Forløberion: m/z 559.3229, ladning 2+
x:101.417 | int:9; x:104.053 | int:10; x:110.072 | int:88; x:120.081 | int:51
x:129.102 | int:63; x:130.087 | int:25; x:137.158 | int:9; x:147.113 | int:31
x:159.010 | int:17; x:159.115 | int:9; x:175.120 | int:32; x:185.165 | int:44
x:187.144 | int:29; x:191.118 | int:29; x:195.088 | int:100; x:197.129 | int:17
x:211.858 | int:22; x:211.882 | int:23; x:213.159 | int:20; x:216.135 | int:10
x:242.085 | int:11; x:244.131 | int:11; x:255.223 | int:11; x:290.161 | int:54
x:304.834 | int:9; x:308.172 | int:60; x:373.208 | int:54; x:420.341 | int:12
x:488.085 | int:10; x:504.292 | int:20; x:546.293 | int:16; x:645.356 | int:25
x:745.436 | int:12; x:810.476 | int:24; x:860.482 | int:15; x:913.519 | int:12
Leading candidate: HGIPVLQPEK
Match probability: 99%
Other possibilities: none in contention
Modified residues: none; Elemental formula: C51H84N14O14; Error: +1.9 ppm; Backbone bonds with an ion: 5 of 9; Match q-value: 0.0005; Observed mass: 1116.631 Da; Order not fixed by the main ion series: H1-G2, P4-V5, L6-Q7, P8-E9
Peak annotations: 147.11 [y1+]; 373.21 [y3+]; 810.48 [y7+]; 195.09 [b2+]; 308.17 [b3+]; 504.29 [b5+]; 745.44 [b7+]; 129.10 [y1-H2O+]; 130.09 [y1-NH3+]; 290.16 [b3-H2O+]; 185.17 [int. VL-CO]; 197.13 [int. PV]; 213.16 [int. VL]; 110.07 [H immonium]

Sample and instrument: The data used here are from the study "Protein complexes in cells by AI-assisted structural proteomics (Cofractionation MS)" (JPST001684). Sample from Bacillus subtilis subsp. subtilis str. 168. Experimental condition: strain: 168. The sample was digested using trypsin. The mass spectrometer was Q Exactive.